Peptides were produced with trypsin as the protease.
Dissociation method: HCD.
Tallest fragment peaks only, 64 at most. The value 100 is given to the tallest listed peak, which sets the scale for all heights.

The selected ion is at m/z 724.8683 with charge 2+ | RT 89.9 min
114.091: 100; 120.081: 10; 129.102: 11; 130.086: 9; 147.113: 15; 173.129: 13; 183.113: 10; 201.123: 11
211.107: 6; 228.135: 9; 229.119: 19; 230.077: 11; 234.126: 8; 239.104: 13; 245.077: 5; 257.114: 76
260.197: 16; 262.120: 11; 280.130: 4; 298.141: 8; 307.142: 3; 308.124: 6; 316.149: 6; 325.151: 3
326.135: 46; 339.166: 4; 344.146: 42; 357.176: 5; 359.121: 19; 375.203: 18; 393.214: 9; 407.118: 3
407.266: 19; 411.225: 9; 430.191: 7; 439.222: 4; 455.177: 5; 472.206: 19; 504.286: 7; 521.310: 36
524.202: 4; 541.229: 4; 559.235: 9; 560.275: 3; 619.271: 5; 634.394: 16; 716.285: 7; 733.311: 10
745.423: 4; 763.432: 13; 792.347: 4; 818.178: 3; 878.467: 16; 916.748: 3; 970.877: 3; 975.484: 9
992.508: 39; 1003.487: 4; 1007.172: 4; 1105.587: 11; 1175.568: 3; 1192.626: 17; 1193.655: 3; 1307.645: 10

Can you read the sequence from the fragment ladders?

The precursor ion (m/z 724.8683, charge 2+) has a neutral mass of 1447.722 Da.

y series, read from the C-terminus, beginning at water plus a proton (19.018):
y1 147.113: +128.095 = K
y2 260.197: +113.084 = L/I
y3 407.266: +147.069 = F
y4 521.310: +114.044 = N
y5 634.394: +113.084 = L/I
y6 763.432: +129.038 = E
y7 878.467: +115.035 = D
y8 992.508: +114.041 = N
y9 1105.587: +113.079 = L/I
y10 1192.626: +87.039 = S
y11 1307.645: +115.019 = D
Final y -> MH+: 141.08 = V with the terminal +42.01

b-ion ladder, read starting at the N-terminus, from a single proton (1.007):
b2 257.114: +256.107 = perhaps Q + Q
b3 344.146: +87.032 = S

Match: [+42.0106]-VDSLNDEINFLK, calculated mass 1447.719 Da. Telling L from I takes more than these masses.

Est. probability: 0.99
Fragment annotation: a1+ = 114.091, b2+ = 257.114, b3-H2O+ = 326.135, b3+ = 344.146, y8+ = 992.508, y4+ = 521.310, y3+ = 407.266, a2+ = 229.119, LNDE internal = 472.206, NDE internal = 359.121, INF internal = 375.203, y10+ = 1192.626, y5+ = 634.394, y2+ = 260.197, y7+ = 878.467, y1+ = 147.113, SL-CO internal = 173.129, y6+ = 763.432, b2-H2O+ = 239.104, NF internal = 262.120, ND internal = 230.077, y9+ = 1105.587, SL internal = 201.123, y1-H2O+ = 129.102, SL-H2O internal = 183.113, imm F = 120.081, y11+ = 1307.645, y1-NH3+ = 130.086, LN internal = 228.135, y8-NH3+ = 975.484, NF-CO internal = 234.126, y4-NH3+ = 504.286, DSLN internal = 430.191, a3+ = 316.149, EIN internal = 357.176, DE internal = 245.077, EIN-H2O internal = 339.166, b4-H2O+ = 439.222, y6-H2O+ = 745.423